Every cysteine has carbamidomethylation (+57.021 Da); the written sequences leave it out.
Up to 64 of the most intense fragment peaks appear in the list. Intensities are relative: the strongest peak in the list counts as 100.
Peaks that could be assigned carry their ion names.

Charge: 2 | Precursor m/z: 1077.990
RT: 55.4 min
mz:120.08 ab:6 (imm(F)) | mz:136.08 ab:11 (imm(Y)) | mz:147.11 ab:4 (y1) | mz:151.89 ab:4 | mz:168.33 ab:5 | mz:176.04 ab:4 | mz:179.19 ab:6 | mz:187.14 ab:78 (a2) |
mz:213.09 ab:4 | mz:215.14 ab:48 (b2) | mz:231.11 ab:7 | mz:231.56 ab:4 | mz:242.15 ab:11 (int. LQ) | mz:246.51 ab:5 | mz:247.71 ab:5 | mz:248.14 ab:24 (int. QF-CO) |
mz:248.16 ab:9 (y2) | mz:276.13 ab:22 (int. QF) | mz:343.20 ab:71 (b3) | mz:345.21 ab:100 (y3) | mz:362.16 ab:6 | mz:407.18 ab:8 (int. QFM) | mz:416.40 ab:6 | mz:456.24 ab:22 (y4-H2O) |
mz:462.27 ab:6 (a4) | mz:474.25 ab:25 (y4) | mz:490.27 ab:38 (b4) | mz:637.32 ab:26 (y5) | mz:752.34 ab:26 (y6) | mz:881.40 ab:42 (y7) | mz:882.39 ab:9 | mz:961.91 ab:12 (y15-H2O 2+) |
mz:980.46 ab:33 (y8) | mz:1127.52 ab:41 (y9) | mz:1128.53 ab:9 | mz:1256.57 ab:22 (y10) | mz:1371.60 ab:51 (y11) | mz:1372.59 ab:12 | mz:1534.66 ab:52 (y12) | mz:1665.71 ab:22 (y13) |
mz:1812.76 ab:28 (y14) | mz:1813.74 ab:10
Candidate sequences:
* TLQFMYDEFVEDYEPTK: 0.90
Calculated monoisotopic mass: 2153.9503 Da | Neutral mass: 2153.965 Da

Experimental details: Derived from Homo sapiens. Tandem mass spectra were obtained by HCD.